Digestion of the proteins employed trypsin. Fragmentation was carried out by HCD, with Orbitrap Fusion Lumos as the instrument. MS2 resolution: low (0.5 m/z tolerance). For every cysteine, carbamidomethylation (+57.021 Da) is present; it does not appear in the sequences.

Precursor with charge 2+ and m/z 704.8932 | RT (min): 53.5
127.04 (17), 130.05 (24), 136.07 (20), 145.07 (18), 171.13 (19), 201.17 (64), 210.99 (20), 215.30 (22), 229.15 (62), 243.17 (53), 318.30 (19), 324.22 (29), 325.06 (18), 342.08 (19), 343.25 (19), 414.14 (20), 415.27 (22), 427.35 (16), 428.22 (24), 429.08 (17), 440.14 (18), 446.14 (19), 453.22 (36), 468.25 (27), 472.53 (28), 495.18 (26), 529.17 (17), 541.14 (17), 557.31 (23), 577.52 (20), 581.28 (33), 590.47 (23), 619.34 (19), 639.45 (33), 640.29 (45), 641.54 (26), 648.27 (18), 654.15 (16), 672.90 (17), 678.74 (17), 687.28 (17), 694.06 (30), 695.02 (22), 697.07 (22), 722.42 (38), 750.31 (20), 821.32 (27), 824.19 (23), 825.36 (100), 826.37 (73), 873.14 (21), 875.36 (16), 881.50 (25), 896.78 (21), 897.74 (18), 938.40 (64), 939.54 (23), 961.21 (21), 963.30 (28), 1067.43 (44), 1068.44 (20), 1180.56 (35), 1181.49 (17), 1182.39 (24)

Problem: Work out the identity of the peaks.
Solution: {"y4": 428.22, "y5": 541.14, "y6": 640.29, "y8": 825.36, "y9": 938.40, "y10": 1067.43, "y11": 1180.56, "b2": 229.15, "b3": 342.08, "y7-H2O": 750.31, "b2-H2O": 210.99, "b3-H2O": 324.22, "b4-H2O": 453.22, "a2": 201.17, "y9 isotope": 939.54, "y10 isotope": 1068.44, "y11 isotope": 1181.49}

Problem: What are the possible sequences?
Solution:
1) EVLELGQVLDTGK(+8.01) - 0.99

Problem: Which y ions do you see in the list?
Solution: y4, y5, y6, y8, y9, y10 and y11.

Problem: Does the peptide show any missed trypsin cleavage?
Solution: There are none.

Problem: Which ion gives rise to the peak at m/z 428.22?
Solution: m/z: 428.22 | Ion: y4 | Description: the last 4 residues (DTGK), charge 1+

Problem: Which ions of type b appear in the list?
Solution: b2 and b3.